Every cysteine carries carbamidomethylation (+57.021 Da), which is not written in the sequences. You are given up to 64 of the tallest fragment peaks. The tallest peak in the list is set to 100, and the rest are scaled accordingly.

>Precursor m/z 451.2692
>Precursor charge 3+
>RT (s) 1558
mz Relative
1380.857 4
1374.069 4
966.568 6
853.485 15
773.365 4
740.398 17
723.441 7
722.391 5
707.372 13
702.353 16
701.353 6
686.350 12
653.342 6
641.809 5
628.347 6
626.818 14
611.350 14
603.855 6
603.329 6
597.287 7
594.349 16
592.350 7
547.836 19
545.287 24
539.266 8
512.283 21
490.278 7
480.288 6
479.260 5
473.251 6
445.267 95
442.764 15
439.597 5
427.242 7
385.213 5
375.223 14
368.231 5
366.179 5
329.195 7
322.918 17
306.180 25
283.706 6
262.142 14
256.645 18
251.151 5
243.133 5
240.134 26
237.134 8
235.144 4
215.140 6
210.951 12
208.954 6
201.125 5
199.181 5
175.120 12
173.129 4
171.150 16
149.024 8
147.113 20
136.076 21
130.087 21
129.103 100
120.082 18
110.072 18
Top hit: EKKILEVHIDK (confidence 0.95)
Calculated monoisotopic mass: 1350.7871 Da | Explained intensity: 61% | Cleavages seen: 9 of 10 | Neutral mass: 1350.786 Da | Stretches of unproven order: E1-K2
Peak annotations: y1 = 147.113, y2 = 262.142, y3 = 375.223, y4 = 512.283, y4^2+ = 256.645, y5 = 611.350, y5^2+ = 306.180, y6 = 740.398, y7 = 853.485, y7^2+ = 427.242, y8 = 966.568, y9^2+ = 547.836, y1-H2O = 129.103, y1-NH3 = 130.087, y6-H2O = 722.391, b2-H2O = 240.134, b3-H2O = 368.231, b6-H2O = 723.441, b8-H2O^2+ = 480.288, b10-H2O^2+ = 594.349, p-H2O^3+ = 445.267, int LE-CO = 215.140, int VH = 237.134, int LE = 243.133, int HI = 251.151, int EVH = 366.179, int LEVH = 479.260, Imm-H = 110.072

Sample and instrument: The sample originates from Homo sapiens. Peptides were produced with trypsin as the protease. Fragmentation: HCD.